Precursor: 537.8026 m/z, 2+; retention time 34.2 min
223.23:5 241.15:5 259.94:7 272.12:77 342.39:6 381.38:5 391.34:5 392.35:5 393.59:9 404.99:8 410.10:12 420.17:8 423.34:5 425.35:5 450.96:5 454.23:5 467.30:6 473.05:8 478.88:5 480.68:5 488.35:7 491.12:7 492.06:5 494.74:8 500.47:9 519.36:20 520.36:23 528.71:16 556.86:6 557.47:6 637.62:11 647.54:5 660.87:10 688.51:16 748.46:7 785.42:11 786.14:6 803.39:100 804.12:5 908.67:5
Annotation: y2 (272.12), y4 (500.47), y5 (647.54), y6 (748.46), y9++ (488.35), b7 (688.51), b8 (803.39), b5-H2O (410.10), b6-H2O (557.47), b8-H2O (785.42), parent-H2O++ (528.71)
Interpretation: VGLGTFIDPR
How sure: very strong
Precursor mass error: +3.4 ppm | Backbone bonds with an ion: 6 of 9 | Source protein: Acetate CoA-transferase YdiF (ydiF, A0A136WE04) | Position in protein: 129-138 | Stretches of unproven order: G2-G4, P9-R10

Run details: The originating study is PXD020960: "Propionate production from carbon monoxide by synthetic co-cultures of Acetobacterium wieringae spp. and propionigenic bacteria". The study covers Acetobacterium wieringae and Anaerotignum neopropionicum DSM 3847. Recorded for this sample: strain: Acetobacterium wieringae strain JM + Anaerotignum neopropionicum DSM 3847; material: cell pellet; treatment: carbon monoxide with 20 mM acetate; medium: basal medium with 1 mM formate, 0.1 g/L yeast extract, 20 mM acetate, CO/N2/CO2 (50:30:20) headspace; time: day 4; extract: SDS lysate, in-gel trypsin digest; fraction: gel slice 1. The protease here was trypsin. The measurements used LTQ Orbitrap as the mass spectrometer and CID for fragmentation. The fragment scans are low resolution (about ±0.5 m/z).